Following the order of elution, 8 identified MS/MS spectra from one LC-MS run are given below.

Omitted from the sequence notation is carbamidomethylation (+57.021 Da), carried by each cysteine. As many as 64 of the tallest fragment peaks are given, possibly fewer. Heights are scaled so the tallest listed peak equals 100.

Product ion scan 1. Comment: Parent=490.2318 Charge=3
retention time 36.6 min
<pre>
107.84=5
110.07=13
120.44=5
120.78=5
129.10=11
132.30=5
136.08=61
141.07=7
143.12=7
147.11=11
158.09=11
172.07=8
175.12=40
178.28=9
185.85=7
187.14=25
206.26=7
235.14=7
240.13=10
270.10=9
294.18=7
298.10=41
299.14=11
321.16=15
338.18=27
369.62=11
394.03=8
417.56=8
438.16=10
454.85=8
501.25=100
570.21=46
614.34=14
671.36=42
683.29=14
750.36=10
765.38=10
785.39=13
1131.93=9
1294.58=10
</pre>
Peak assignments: y1 +R (175.12), y2 +Y (338.18), y3 +Y (501.25), y4 +L (614.34), y5 +G (671.36), y6 +N (785.39), b2 +CH (298.10), b5 +SAN (570.21), b6 +L (683.29), y1-NH3 (158.09), y2-NH3 (321.16), b4-H2O (438.16), a2 (270.10), int. NG (172.07), imm. H (110.07), imm. Y (136.08)
Proposed peptide: CHSANLNGLYYR selected as M+1 (prob. 99%)
Mods: only the fixed ones
Share of listed intensity explained: 69%
Backbone bonds with an ion: 8 of 11
Protein match: Fibrinogen-like protein 1 (FGL1, A0A6J2DN66)
Species: Zalophus californianus

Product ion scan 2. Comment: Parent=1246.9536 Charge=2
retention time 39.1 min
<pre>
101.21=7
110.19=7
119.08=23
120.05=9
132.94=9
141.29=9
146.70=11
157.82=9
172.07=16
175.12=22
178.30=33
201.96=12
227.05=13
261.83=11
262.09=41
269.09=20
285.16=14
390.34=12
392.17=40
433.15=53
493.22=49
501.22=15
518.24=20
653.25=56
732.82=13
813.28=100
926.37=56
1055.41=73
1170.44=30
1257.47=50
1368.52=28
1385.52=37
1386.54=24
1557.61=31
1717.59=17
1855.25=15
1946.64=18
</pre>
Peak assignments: y1 +R (175.12), y3 +GC (392.17), y4 +T (493.22), y5 +C (653.25), y6 +C (813.28), y7 +L (926.37), y8 +E (1055.41), y9 +D (1170.44), y10 +S (1257.47), y11 +Q (1385.52), b2 +TC (262.09), b4 +NG (433.15), int. NG (172.07), int. NGI (285.16)
Proposed peptide: TCNGINDCGDQSDELCCTGCR selected as M+1 (prob. 98%)
Mods: only the fixed ones
Share of listed intensity explained: 64%
Backbone bonds with an ion: 12 of 20
Protein match: Acrosin (CFI, A0A6J2DFX3)
Species: Zalophus californianus

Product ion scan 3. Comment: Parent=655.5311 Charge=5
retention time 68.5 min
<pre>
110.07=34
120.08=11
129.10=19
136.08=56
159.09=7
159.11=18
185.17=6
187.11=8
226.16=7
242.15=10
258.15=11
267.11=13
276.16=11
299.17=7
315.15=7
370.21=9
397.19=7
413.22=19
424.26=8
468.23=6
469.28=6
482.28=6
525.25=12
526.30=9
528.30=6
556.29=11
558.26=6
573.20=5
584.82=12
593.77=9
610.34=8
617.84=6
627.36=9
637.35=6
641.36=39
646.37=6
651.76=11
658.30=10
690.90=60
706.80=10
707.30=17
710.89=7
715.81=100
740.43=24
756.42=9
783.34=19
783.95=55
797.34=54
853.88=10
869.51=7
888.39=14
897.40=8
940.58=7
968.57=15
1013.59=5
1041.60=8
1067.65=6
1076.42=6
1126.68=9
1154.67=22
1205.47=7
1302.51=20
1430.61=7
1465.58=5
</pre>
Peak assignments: y2 +EK (276.16), y3 +H (413.22), y4 +L (526.30), y9++ (584.82), y10++ +L (641.36), y11++ +V (690.90), y12++ +V (740.43), y13++ +S (783.95), b2 +KP (226.16), b9++ (558.26), b10++ +A (593.77), b11++ +E (658.30), b12 +D (1430.61), b12++ (715.81), b13++ +Y (797.34), b14++ +L (853.88), b15++ +S (897.40), y1-H2O (129.10), y2-H2O (258.15), b12-H2O++ (706.80), b12-NH3++ (707.30), b15-H2O++ (888.39), int. SV-CO (159.11), int. SV (187.11), int. HE (267.11), int. PCAED (573.20), imm. H (110.07), imm. Y (136.08)
Proposed peptide: KPESERMPCAEDYLSVVLNRLCVLHEK selected as M+1 (prob. 99%)
Mods: only the fixed ones
Share of listed intensity explained: 67%
Backbone bonds with an ion: 14 of 26
Protein match: Albumin (ALB, A0A6J2DJK1)
Species: Zalophus californianus

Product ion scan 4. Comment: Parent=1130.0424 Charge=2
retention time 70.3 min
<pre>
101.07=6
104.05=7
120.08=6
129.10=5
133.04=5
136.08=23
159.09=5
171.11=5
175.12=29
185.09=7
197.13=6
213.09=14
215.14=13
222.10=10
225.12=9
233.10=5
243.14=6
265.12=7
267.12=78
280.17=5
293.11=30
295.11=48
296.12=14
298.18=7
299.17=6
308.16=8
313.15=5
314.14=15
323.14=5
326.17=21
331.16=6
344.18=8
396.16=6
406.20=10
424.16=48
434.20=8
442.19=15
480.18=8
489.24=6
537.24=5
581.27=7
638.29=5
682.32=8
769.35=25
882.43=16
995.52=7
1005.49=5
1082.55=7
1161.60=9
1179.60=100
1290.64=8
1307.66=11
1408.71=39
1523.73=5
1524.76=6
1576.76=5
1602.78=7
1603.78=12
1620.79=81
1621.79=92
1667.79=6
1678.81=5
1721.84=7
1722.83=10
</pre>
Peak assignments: y1 +R (175.12), y4 +SGD (434.20), y5 +F (581.27), y6 +T (682.32), y7 +S (769.35), y8 +L (882.43), y9 +L (995.52), y10 +S (1082.55), y11 +P (1179.60), y12 +Q (1307.66), y13 +T (1408.71), y14 +D (1523.73), y15 +P (1620.79), y16 +T (1721.84), b2 +MY (295.11), b3 +E (424.16), b4 +L (537.24), b5 +T (638.29), b14 (1576.76), y11-H2O (1161.60), y12-NH3 (1290.64), y15-H2O (1602.78), a2 (267.12), a3 (396.16), int. PS (185.09), int. LT-H2O (197.13), int. PD (213.09), int. LT (215.14), int. EL-H2O (225.12), int. EL (243.14), int. YE-CO (265.12), int. PSL-H2O (280.17), int. YE (293.11), int. PSL (298.18), int. QPS (313.15), int. TPD (314.14), int. ELT-H2O (326.17), int. ELT (344.18), int. YEL (406.20), int. PDTQ (442.19), imm. Q (101.07), imm. M (104.05), imm. F (120.08), imm. Y (136.08), y15-H2O M+1 (1603.78), y15 M+1 (1621.79), y16 M+1 (1722.83)
Proposed peptide: MYELTPDTQPSLLSTFSGDR selected as M+1 (prob. 99%)
Mods: none
Share of listed intensity explained: 89%
Backbone bonds with an ion: 16 of 19
Protein match: Phosphatidylinositol-glycan-specific phospholipase D (GPLD1, A0A6J2DMD4)
Species: Zalophus californianus

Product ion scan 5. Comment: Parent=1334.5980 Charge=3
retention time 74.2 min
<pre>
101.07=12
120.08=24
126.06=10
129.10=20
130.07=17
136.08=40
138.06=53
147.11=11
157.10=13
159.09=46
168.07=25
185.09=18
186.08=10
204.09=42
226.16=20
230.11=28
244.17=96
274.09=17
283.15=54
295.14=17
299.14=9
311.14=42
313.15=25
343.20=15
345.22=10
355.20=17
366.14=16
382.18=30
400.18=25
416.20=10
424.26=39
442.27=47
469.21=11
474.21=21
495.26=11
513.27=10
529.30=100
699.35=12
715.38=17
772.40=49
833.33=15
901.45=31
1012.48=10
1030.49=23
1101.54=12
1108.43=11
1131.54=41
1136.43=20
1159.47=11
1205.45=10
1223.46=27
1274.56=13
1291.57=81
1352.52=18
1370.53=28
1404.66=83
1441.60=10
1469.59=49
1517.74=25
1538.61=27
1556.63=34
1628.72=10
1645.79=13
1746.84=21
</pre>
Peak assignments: y1 +K (147.11), y2 +P (244.17), y3 +T (345.22), y4 +P (442.27), y5 +S (529.30), y6 +W (715.38), y7 +G (772.40), y8 +E (901.45), y9 +E (1030.49), y10 +T (1131.54), y11 +C (1291.57), y12 +I (1404.66), y13 +I (1517.74), y14 +Q (1645.79), y15 +T (1746.84), b2 +YF (311.14), b3 +Y (474.21), b8 (1136.43), b9 +S (1223.46), b10 +F (1370.53), b11 +V (1469.59), b12 +S (1556.63), y1-H2O (129.10), y2-H2O (226.16), y4-H2O (424.26), y9-H2O (1012.48), b9-H2O (1205.45), b10-H2O (1352.52), b12-H2O (1538.61), a2 (283.15), a8 (1108.43), a11 (1441.60), int. SP-CO (157.10), int. SP (185.09), int. TQ (230.11), int. PSQ-H2O (295.14), int. PSQ (313.15), int. TQI (343.20), int. SPSQ (400.18), int. WTQ (416.20), int. PSQSL (513.27), int. PSQSLW (699.35), imm. Q (101.07), imm. F (120.08), imm. Y (136.08), imm. W (159.09)
Proposed peptide: YFYYSCDHSFVSPSQSLWTQIICTEEGWSPTPK selected as M+1 (prob. 95%)
Mods: only the fixed ones
Share of listed intensity explained: 81%
Backbone bonds with an ion: 22 of 32
Protein match: Complement factor H-related protein 2-like isoform X1 (LOC113932855, A0A6J2EMQ2)
Species: Zalophus californianus

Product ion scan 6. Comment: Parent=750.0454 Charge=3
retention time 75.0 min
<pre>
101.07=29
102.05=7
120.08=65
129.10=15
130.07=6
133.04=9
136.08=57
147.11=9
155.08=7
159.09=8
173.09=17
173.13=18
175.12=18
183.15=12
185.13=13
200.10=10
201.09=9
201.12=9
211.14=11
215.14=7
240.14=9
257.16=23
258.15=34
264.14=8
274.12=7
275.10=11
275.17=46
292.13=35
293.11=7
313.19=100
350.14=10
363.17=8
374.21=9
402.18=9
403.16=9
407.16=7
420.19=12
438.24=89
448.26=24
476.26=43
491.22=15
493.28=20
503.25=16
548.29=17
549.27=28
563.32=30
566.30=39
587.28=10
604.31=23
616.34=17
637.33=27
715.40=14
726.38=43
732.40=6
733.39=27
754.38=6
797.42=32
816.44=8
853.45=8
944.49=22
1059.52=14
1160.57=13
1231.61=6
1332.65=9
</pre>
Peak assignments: y1 +R (175.12), y5 (563.32), y6 +Y (726.38), y7 +A (797.42), y8 +F (944.49), y9 +D (1059.52), y10 +T (1160.57), y11 +A (1231.61), y12 +T (1332.65), b2 +AE (201.09), a2 (173.09), int. PLY (374.21), int. EPLY (503.25), int. PLYEL (616.34), imm. E (102.05), imm. F (120.08), imm. Y (136.08)
Proposed peptide: AEPLYELVTATDFAYSSTIR selected as M+1 (prob. 99%)
Mods: none
Share of listed intensity explained: 30%
Backbone bonds with an ion: 10 of 19
Protein match: Complement component C8 beta chain (C8B, A0A6J2C621)
Species: Zalophus californianus

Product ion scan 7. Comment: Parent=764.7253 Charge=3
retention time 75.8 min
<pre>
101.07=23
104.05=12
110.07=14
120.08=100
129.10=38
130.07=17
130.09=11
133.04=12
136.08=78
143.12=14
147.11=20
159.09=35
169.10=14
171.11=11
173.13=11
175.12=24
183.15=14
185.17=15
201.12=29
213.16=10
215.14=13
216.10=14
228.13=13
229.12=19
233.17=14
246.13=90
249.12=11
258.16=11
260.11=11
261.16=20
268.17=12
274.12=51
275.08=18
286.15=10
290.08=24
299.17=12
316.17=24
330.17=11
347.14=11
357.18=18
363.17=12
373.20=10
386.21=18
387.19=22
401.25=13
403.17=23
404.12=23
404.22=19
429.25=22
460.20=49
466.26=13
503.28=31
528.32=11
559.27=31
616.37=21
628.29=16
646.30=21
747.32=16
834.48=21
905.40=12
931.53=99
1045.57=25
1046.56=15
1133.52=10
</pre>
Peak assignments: y1 +K (147.11), y3 +QE (404.22), y4 +V (503.28), y5 +L (616.37), y7 +AF (834.48), y8 +P (931.53), y8++ (466.26), y9 +N (1045.57), b2 +CI (274.12), b3 +W (460.20), b4 +V (559.27), b5 +S (646.30), b7 +MQ (905.40), b9 +LD (1133.52), y1-H2O (129.10), y1-NH3 (130.09), y3-H2O (386.21), y3-NH3 (387.19), b5-H2O (628.29), a1 (133.04), a2 (246.13), int. PA (169.10), int. LV-CO (185.17), int. LD-CO (201.12), int. LV (213.16), int. LN (228.13), int. LD (229.12), int. FL-CO (233.17), int. WV-CO (258.16), int. MQ (260.11), int. FL (261.16), int. WV (286.15), int. PAF (316.17), int. SMQ (347.14), int. QLD (357.18), int. PAFL (429.25), int. PAFLV (528.32), imm. Q (101.07), imm. M (104.05), imm. F (120.08), imm. W (159.09)
Proposed peptide: CIWVSMQLDLNPAFLVQEK selected as M+1 (prob. 99%)
Mods: only the fixed ones
Share of listed intensity explained: 72%
Backbone bonds with an ion: 13 of 18
Protein match: Alpha-2-macroglobulin (LOC113922167, A0A6J2D0A8)
Species: Zalophus californianus

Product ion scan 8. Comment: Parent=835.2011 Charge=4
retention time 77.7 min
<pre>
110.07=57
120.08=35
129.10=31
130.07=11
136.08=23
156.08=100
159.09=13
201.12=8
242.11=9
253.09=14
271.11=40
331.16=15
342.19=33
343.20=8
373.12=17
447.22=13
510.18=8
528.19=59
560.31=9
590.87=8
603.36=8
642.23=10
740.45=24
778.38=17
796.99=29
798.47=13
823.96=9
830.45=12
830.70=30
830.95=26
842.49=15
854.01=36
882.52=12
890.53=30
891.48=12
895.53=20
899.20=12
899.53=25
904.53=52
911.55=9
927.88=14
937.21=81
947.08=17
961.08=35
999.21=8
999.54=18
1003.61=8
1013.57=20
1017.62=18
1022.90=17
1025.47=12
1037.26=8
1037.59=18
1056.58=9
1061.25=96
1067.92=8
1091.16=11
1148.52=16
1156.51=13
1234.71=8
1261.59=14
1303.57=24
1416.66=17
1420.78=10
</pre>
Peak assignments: y1 +H (156.08), y2 +D (271.11), y4 +PC (528.19), y5 +N (642.23), y9 (1025.47), y10 +M (1156.51), y11 +F (1303.57), y12 +I (1416.66), y26+++ (999.21), b3 +ANR (342.19), b7 (798.47), b8 +L (911.55), b10++ +IR (590.87), b13++ +EVA (740.45), b14++ +L (796.99), b15++ +N (854.01), b16++ +T (904.53), b16+++ (603.36), b17++ +I (961.08), b18++ +I (1017.62), b19++ +F (1091.16), b22+++ +MGR (842.49), b24+++ +VA (899.20), b25+++ +N (937.21), b27+++ +PC (1022.90), b28+++ +D (1061.25), y2-H2O (253.09), y4-H2O (510.18), b16-H2O++ (895.53), prec-H2O++++ (830.45), prec-NH3++++ (830.70), int. PCD (373.12), imm. H (110.07), imm. F (120.08), prec-NH3++++ M+1 (830.95), b24+++ M+1 (899.53), y26+++ M+1 (999.54)
Proposed peptide: ANRPFLVLIREVALNTIIFMGRVANPCDH selected as M+1 (prob. 99%)
Mods: only the fixed ones
Share of listed intensity explained: 74%
Backbone bonds with an ion: 17 of 28
Protein match: Antithrombin-III (SERPINC1, A0A6J2EUB4)
Species: Zalophus californianus

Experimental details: The sample material stems from Zalophus californianus. Plasma diluted, reduced (DTT), alkylated (chloroacetamide), LysC/trypsin digested, C18 spin-column cleanup; nanoLC C18 65 min gradient on Orbitrap Fusion Lumos, positive mode, data-dependent HCD, high-resolution MS1 and MS2, label-free MS1 quantification. For digestion, trypsin was used. Tandem mass spectra were obtained on Orbitrap Fusion Lumos.